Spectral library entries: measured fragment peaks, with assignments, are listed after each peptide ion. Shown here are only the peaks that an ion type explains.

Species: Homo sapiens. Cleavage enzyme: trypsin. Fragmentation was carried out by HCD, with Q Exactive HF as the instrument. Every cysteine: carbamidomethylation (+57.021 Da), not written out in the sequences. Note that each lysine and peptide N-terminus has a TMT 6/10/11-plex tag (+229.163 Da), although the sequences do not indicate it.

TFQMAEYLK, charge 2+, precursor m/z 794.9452
m/z 120.081: 12 [Imm-F],
m/z 136.076: 7 [Imm-Y],
m/z 201.087: 3 [internal-AE],
m/z 230.170: 100 [whole tag],
m/z 276.134: 7 [internal-FQ],
m/z 303.223: 20 [a1+],
m/z 331.218: 50 [b1+],
m/z 376.276: 46 [y1+],
m/z 450.291: 8 [a2+],
m/z 460.276: 3 [b2-H2O+],
m/z 478.286: 18 [b2+],
m/z 489.360: 13 [y2+],
m/z 578.350: 12 [a3+],
m/z 606.345: 37 [b3+],
m/z 652.423: 15 [y3+],
m/z 709.390: 7 [a4+],
m/z 737.385: 20 [b4+],
m/z 763.455: 3 [y4-H2O+],
m/z 780.428: 4 [a5+],
m/z 781.465: 9 [y4+],
m/z 808.423: 19 [b5+],
m/z 852.503: 11 [y5+],
m/z 909.471: 6 [a6+],
m/z 937.465: 26 [b6+],
m/z 983.544: 8 [y6+],
m/z 1072.534: 5 [a7+],
m/z 1100.528: 10 [b7+],
m/z 1111.602: 3 [y7+],
m/z 1213.612: 3 [b8+],
m/z 1258.671: 4 [y8+]
Probability: 99%

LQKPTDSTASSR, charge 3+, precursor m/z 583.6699
m/z 112.087: 6 [Imm-R-NH3],
m/z 158.093: 14 [y1-NH3+],
m/z 175.119: 27 [y1+],
m/z 230.170: 100 [whole tag],
m/z 245.125: 7 [y2-NH3+],
m/z 262.151: 4 [y2+],
m/z 314.135: 5 [internal-PTD],
m/z 315.259: 13 [a1+],
m/z 332.156: 5 [y3-NH3+],
m/z 343.254: 19 [b1+],
m/z 414.789: 18 [b3++],
m/z 420.220: 4 [y4+],
m/z 443.318: 4 [a2+],
m/z 471.313: 17 [b2+],
m/z 486.324: 3 [internal-QK],
m/z 521.268: 3 [y5+],
m/z 571.353: 25 [b6++],
m/z 590.290: 5 [y6-H2O+],
m/z 608.300: 43 [y6+],
m/z 614.869: 7 [b7++],
m/z 639.847: 4 [y10++],
m/z 656.388: 5 [b8-H2O++],
m/z 665.393: 7 [b8++],
m/z 695.363: 4 [y11-NH3++],
m/z 700.912: 3 [b9++],
m/z 703.876: 4 [y11++],
m/z 723.327: 5 [y7+],
m/z 824.375: 3 [y8+],
m/z 903.417: 5 [y9-H2O+],
m/z 921.428: 29 [y9+]
Probability: 99%

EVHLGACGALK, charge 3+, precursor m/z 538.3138
m/z 110.072: 77 [Imm-H],
m/z 133.043: 14 [Imm-C(cam)],
m/z 171.113: 8 [internal-LG],
m/z 190.065: 3 [internal-CG-CO],
m/z 218.059: 5 [internal-CG],
m/z 223.155: 2 [internal-HL-CO],
m/z 230.170: 34 [whole tag],
m/z 237.134: 2 [internal-VH],
m/z 242.150: 2 [internal-LGA],
m/z 251.150: 2 [internal-HL],
m/z 289.096: 14 [internal-GAC],
m/z 298.174: 56 [b3++],
m/z 331.218: 10 [a1+],
m/z 354.716: 11 [b4++],
m/z 359.213: 51 [b1+],
m/z 359.248: 2 [y1-NH3+],
m/z 374.221: 2 [b5-H2O++],
m/z 376.276: 49 [y1+],
m/z 383.226: 40 [b5++],
m/z 402.180: 2 [internal-LGAC],
m/z 418.745: 9 [b6++],
m/z 430.286: 21 [a2+],
m/z 453.255: 3 [y7++],
m/z 458.281: 100 [b2+],
m/z 489.360: 31 [y2+],
m/z 498.760: 3 [b7++],
m/z 527.271: 3 [b8++],
m/z 560.397: 12 [y3+],
m/z 567.345: 19 [a3+],
m/z 595.340: 65 [b3+],
m/z 617.418: 34 [y4+],
m/z 708.424: 5 [b4+],
m/z 760.422: 2 [y5-NH3+],
m/z 765.445: 6 [b5+],
m/z 777.449: 13 [y5+],
m/z 808.486: 3 [a6+],
m/z 836.485: 3 [b6+],
m/z 848.485: 4 [y6+],
m/z 905.507: 9 [y7+],
m/z 1018.591: 2 [y8+]
Probability: 99%

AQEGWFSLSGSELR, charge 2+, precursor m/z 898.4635
m/z 112.087: 5 [Imm-R-NH3],
m/z 120.081: 18 [Imm-F],
m/z 158.093: 15 [y1-NH3+],
m/z 159.092: 14 [Imm-W],
m/z 175.119: 46 [y1+],
m/z 230.170: 100 [whole tag],
m/z 244.108: 6 [internal-GW],
m/z 271.176: 10 [y2-NH3+],
m/z 273.212: 25 [a1+],
m/z 288.203: 43 [y2+],
m/z 301.207: 38 [b1+],
m/z 401.271: 10 [a2+],
m/z 429.266: 27 [b2+],
m/z 530.314: 17 [a3+],
m/z 558.309: 22 [b3+],
m/z 561.299: 6 [y5+],
m/z 615.330: 33 [b4+],
m/z 648.331: 11 [y6+],
m/z 761.415: 5 [y7+],
m/z 773.415: 31 [a5+],
m/z 801.409: 36 [b5+],
m/z 848.447: 14 [y8+],
m/z 889.456: 7 [prec-H2O++],
m/z 920.483: 6 [a6+],
m/z 948.478: 21 [b6+],
m/z 995.516: 14 [y9+],
m/z 1017.500: 13 [b7-H2O+],
m/z 1035.510: 21 [b7+],
m/z 1148.594: 5 [b8+],
m/z 1181.594: 6 [y10+],
m/z 1238.617: 24 [y11+],
m/z 1367.661: 9 [y12+],
m/z 1478.694: 6 [y13-NH3+],
m/z 1495.717: 6 [y13+]
Probability: 99%

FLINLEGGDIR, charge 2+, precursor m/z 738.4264
m/z 112.087: 3 [Imm-R-NH3],
m/z 120.081: 8 [Imm-F],
m/z 157.109: 2 [y1-H2O+],
m/z 158.092: 9 [y1-NH3+],
m/z 175.119: 40 [y1+],
m/z 200.139: 3 [internal-IN-CO],
m/z 228.134: 5 [internal-IN],
m/z 230.077: 3 [internal-GGD],
m/z 230.170: 47 [whole tag],
m/z 271.177: 11 [y2-NH3+],
m/z 288.203: 100 [y2+],
m/z 341.218: 3 [internal-LIN],
m/z 349.243: 15 [a1+],
m/z 377.239: 34 [b1+],
m/z 462.328: 8 [a2+],
m/z 490.323: 34 [b2+],
m/z 500.246: 2 [y5-NH3+],
m/z 517.273: 6 [y5+],
m/z 575.412: 3 [a3+],
m/z 603.407: 15 [b3+],
m/z 646.315: 2 [y6+],
m/z 689.454: 2 [a4+],
m/z 717.450: 26 [b4+],
m/z 759.399: 3 [y7+],
m/z 802.540: 2 [a5+],
m/z 830.534: 6 [b5+],
m/z 856.415: 2 [y8-NH3+],
m/z 873.442: 4 [y8+],
m/z 959.577: 3 [b6+],
m/z 986.528: 4 [y9+],
m/z 1099.613: 5 [y10+],
m/z 1188.647: 6 [b9+]
Probability: 99%

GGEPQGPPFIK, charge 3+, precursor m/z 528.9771
m/z 120.081: 18 [Imm-F],
m/z 155.082: 11 [internal-GP],
m/z 217.134: 22 [internal-PF-CO],
m/z 226.119: 13 [internal-PQ],
m/z 230.170: 57 [whole tag],
m/z 245.129: 14 [internal-PF],
m/z 245.181: 6 [y2++],
m/z 287.191: 10 [b1+],
m/z 316.218: 5 [a2+],
m/z 344.212: 18 [b2+],
m/z 367.245: 7 [y4++],
m/z 376.276: 63 [y1+],
m/z 415.771: 10 [y5++],
m/z 445.261: 36 [a3+],
m/z 455.245: 24 [b3-H2O+],
m/z 473.256: 100 [b3+],
m/z 489.360: 57 [y2+],
m/z 570.309: 14 [b4+],
m/z 636.429: 37 [y3+],
m/z 670.372: 26 [a5+],
m/z 698.367: 30 [b5+],
m/z 715.474: 4 [y4-H2O+],
m/z 727.394: 9 [a6+],
m/z 733.481: 63 [y4+],
m/z 738.360: 5 [b6-NH3+],
m/z 755.389: 39 [b6+]
Probability: 99%